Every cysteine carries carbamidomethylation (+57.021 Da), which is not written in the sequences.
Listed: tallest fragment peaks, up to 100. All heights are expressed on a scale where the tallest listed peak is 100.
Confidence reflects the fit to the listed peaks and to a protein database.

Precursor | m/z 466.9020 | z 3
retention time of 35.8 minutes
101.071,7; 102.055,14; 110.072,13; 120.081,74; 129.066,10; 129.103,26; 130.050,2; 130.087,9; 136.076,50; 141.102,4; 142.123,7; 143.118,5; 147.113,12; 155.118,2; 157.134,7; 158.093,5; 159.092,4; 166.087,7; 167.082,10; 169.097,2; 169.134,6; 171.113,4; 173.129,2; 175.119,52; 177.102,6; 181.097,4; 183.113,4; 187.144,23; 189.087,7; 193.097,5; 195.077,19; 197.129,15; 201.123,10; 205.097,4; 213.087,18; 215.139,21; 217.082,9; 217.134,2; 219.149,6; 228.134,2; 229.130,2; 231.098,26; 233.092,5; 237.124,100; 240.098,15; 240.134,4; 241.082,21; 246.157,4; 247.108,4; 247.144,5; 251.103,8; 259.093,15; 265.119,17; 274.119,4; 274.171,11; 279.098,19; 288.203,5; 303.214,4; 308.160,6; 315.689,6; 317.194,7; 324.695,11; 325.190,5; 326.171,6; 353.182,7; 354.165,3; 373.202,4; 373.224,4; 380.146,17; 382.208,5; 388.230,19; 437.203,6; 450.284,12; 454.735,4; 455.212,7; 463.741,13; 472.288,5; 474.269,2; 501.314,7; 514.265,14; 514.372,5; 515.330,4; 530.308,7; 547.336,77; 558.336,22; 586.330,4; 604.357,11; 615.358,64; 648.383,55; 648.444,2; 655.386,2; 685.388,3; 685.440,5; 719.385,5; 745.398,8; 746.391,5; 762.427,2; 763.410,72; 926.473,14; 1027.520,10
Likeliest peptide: EEITYDTPFKR
Chance of being right: 99%
Next best: none close
Modified residues: none
Elemental formula: C63H95N15O21
Calculated monoisotopic mass: 1397.6827 Da
Mass error: +1.1 ppm
Intensity explained: 65%
Source protein: Galectin-8 (LGALS8, O00214)
Species: Homo sapiens
Residues the ladder does not order: none
Fragment assignments:
| m/z | ion |
|---|---|
| 102.055 | a1+ |
| 120.081 | F immonium |
| 136.076 | Y immonium |
| 158.093 | y1-NH3+ |
| 175.119 | y1+ |
| 187.144 | int. IT-CO |
| 189.087 | int. DT-CO |
| 197.129 | int. IT-H2O |
| 215.139 | int. IT |
| 217.082 | int. DT |
| 217.134 | y3-NH3++ |
| 231.098 | a2+ |
| 237.124 | int. TY-CO |
| 241.082 | b2-H2O+ |
| 247.108 | int. TY-H2O |
| 251.103 | int. YD-CO |
| 259.093 | b2+ |
| 265.119 | int. TY |
| 274.171 | y4++ |
| 279.098 | int. YD |
| 303.214 | y2+ |
| 315.689 | y5-H2O++ |
| 324.695 | y5++ |
| 354.165 | b3-H2O+ |
| 373.202 | y6-H2O++ |
| 373.224 | int. PFK |
| 380.146 | int. TYD |
| 382.208 | y6++ |
| 450.284 | y3+ |
| 454.735 | y7-H2O++ |
| 455.212 | b4-H2O+ |
| 463.741 | y7++ |
| 474.269 | int. TPFK |
| 514.265 | y8++ |
| 530.308 | y4-NH3+ |
| 547.336 | y4+ |
| 648.383 | y5+ |
| 745.398 | y6-H2O+ |
| 746.391 | y6-NH3+ |
| 763.410 | y6+ |
| 926.473 | y7+ |
| 1027.520 | y8+ |

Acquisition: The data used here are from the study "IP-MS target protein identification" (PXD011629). Recorded for this sample: material: SDS-PAGE gel band of immunoprecipitate; treatment: immunoprecipitation with monoclonal antibody; extract: antibody pull-down, in-gel digest. Proteins were digested with trypsin. The technique used to fragment the peptides was HCD.